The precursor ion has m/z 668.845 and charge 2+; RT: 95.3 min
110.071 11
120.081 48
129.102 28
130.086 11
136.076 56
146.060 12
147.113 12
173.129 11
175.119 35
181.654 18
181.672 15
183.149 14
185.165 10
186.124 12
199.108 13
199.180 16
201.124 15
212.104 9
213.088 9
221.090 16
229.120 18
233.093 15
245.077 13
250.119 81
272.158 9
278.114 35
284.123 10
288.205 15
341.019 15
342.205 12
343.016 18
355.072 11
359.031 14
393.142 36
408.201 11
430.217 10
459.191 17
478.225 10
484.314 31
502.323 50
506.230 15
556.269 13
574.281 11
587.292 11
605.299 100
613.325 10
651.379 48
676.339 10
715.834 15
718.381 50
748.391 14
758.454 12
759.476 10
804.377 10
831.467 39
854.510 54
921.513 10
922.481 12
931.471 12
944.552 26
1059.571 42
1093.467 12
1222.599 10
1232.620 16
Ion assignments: 129.102: y1-H2O, 130.086: y1-NH3, 136.076: immonium Y, 147.113: y1, 250.119: a2, 278.114: b2, 342.205: int DLL, 393.142: b3, 459.191: int PTME, 506.230: b4, 587.292: y5-H2O, 605.299: y5, 718.381: y6, 831.467: y7, 944.552: y8, 1059.571: y9
Proposed sequence: NYDLLLPTMEK (confident)
Share of listed intensity explained: 42%
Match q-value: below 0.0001
Source protein: Probable conserved ATP-binding protein ABC transporter (Rv3197, O53343)
Location: 330-340
Protein's organism: Mycobacterium tuberculosis
Order not shown by the fragments: N1-Y2, P7-E10

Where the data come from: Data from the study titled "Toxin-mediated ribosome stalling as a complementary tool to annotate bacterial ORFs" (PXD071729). Taxon: Mycobacterium tuberculosis H37Rv. The proteins were cleaved with trypsin. Tandem mass spectra were obtained on Orbitrap Eclipse.